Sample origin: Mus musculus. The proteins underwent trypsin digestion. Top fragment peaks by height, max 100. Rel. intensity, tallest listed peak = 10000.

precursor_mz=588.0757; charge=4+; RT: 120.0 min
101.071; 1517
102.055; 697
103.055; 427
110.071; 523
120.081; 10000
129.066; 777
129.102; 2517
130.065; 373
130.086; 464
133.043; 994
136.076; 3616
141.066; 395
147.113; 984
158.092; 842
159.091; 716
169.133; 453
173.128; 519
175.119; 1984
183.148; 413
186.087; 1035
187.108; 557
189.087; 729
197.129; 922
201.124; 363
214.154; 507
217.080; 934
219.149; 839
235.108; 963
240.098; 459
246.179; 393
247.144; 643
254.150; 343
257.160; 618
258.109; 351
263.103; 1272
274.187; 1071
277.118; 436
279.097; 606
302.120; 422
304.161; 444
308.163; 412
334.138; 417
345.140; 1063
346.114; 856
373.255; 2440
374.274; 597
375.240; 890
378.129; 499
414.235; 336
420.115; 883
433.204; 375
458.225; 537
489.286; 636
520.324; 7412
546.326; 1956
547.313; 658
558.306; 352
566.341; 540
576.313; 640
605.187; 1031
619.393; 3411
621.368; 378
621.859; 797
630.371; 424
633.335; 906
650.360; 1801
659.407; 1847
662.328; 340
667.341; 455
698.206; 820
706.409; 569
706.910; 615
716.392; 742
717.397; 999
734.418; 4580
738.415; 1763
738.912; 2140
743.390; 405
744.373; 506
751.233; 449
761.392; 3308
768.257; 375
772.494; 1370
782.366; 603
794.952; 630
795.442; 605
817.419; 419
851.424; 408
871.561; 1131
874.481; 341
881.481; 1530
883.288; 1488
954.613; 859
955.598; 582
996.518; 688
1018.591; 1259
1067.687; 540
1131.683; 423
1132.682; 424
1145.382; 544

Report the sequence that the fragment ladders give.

The precursor, m/z 588.0757 with charge state 4+, has neutral mass 2348.274 Da.

y series, C-terminal residue first, counted from water plus a proton (19.018):
y1 147.113: +128.095 = K
y2 246.179: +99.066 = V
y3 374.274: +128.095 = K
y5 546.326: +172.052 = a gap, perhaps D + G
y6 659.407: +113.081 = L/I
y7 772.494: +113.087 = L/I
y8 871.561: +99.067 = V
y9 1018.591: +147.030 = M(+15.99)
y10 1131.683: +113.092 = L/I
Gap from the last y ion to MH+: 1217.60 = a gap that this step does not resolve

Reading from the N-terminal end, the b series starts at a proton (1.007):
b? 375.240: +374.233 = a gap that this step does not resolve
b? 489.286: +114.046 = tentatively N, or G + G
b? 576.313: +87.027 = S
b? 633.335: +57.022 = G
b? 761.392: +128.057 = Q
b? 874.481: +113.089 = L/I

Joining the ladders at b 874.481 and y 1131.683: 344.12 = a gap that this step does not resolve

So far the sequence reads <374.233><114.046>SGQL<344.12>LM(ox)VLL<172.052>KVK, with masses in place of the unread parts. I and L are not distinguished.

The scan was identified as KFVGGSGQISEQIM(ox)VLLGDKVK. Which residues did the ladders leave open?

374.233: KFV, 374.232 by calculation
114.046: GG, 114.043 by calculation
344.12: SEQ, 344.133 by calculation
172.052: GD, 172.048 by calculation
The peptide's calculated mass is 2348.277 Da.

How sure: near certain, 99%
Peak assignments: immonium Q (101.071), immonium E (102.055), immonium F (120.081), y1-H2O (129.102), y1-NH3 (130.086), y1 (147.113), y2 (246.179), b7-H2O^2 (308.163), internal SEQ (345.140), y3 (374.274), b3 (375.240), internal LGDK (414.235), internal QISE (458.225), b5 (489.286), y5 (546.326), b6-H2O (558.306), y10^2 (566.341), b6 (576.313), y11-H2O^2 (621.368), y11-NH3^2 (621.859), y11^2 (630.371), b7 (633.335), y6 (659.407), y13-CH4SO^2 (706.409), y13-CH4SO^2 13C (706.910), y13^2 (738.415), y13^2 13C (738.912), b8-H2O (743.390), b8-NH3 (744.373), b8 (761.392), y7 (772.494), y14^2 (794.952), y8 (871.561), b9 (874.481), y9 (1018.591), y10-CH4SO (1067.687), y10 (1131.683), y10 13C (1132.682)
Likely interfering peptide: NAC(cam)GSDYDFDVFVVR, charge 3, m/z 588.60; its peaks: y1 (175.119), b2 (186.087), y2 (274.187), y3 (373.255), y4 (520.324), y5 (619.393), y6 (734.418), b7 (768.257), b8 (883.288), y8 (996.518), b10 (1145.382)